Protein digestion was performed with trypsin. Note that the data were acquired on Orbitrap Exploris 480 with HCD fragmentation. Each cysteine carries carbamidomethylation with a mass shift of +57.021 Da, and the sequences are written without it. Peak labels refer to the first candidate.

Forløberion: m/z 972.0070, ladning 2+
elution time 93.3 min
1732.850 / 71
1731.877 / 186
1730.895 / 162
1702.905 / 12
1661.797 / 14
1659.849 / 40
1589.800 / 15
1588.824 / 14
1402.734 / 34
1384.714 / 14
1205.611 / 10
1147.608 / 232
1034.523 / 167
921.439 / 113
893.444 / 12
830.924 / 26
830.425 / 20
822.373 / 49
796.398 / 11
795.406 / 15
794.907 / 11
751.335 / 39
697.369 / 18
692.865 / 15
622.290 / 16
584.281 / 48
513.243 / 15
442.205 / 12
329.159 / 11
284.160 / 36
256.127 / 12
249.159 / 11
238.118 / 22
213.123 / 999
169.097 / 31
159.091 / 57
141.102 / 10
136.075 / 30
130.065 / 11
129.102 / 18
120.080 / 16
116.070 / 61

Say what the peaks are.
y1 +P (116.070), y2 +P (213.123), y3 +A (284.160), y8 (796.398), b6 (622.290), b7 +E (751.335), b8 +A (822.373), b9 +V (921.439), b10 +I (1034.523), b11 +L (1147.608), b14 +PSA (1402.734), b15(2+) +W (794.907), b16 +A (1659.849), b16(2+) (830.425), b17 +A (1730.895), b14-18 (1384.714), b14-18(2+) (692.865), a9 (893.444), internal AP-28 (141.102), internal AP (169.097), internal PSA-18 (238.118), internal PSA (256.127), internal AWA (329.159), internal PSAW (442.205), internal PSAWA (513.243), internal PSAWAA (584.281), imm(W) (159.091), b15(2+) 13C (795.406), b16(2+) 13C (830.924)

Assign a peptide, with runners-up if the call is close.
AVDAQHEAVILPSAWAAPP [0.99]

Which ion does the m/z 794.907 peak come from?
Peak m/z 794.907 -> b15(2+): the first 15 residues (AVDAQHEAVILPSAW), charge 2+.

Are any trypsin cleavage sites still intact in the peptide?
Missed sites: 0.